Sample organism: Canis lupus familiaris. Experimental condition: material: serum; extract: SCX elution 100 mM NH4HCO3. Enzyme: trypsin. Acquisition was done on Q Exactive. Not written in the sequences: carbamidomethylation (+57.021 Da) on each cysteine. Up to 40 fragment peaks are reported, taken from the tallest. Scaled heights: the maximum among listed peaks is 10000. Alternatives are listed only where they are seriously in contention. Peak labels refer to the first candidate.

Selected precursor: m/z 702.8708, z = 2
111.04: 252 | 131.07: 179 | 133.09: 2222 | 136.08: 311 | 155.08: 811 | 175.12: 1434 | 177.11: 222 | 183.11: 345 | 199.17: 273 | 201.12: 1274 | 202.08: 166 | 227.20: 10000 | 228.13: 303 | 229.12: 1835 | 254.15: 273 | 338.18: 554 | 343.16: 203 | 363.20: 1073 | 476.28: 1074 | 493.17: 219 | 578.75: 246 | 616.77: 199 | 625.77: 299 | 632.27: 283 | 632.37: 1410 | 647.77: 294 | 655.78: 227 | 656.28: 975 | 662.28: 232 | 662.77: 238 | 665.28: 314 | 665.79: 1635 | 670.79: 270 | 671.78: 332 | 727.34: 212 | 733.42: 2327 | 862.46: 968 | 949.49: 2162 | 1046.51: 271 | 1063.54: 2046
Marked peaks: 175.12 -> y1; 363.20 -> y3; 476.28 -> y4; 632.37 -> y6; 733.42 -> y7; 862.46 -> y8; 949.49 -> y9; 1063.54 -> y10; 229.12 -> b2; 1046.51 -> y10-NH3; 201.12 -> a2; 202.08 -> internal NS; 228.13 -> internal IN; 343.16 -> internal DIN
Best hit: LDINSETGVISTR [99%]
Modifications: none | Calculated monoisotopic mass: 1403.7256 Da | Precursor error: +1.0 ppm | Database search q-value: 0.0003 | Protein match: hydroxyisourate hydrolase (LOC489647, A0A8C0MZB2) | Protein positions: 515-527 | Organism: Canis lupus | Neutral mass: 1403.727 Da | Order taken from the database: L1-D2, G8-V9, S11-T12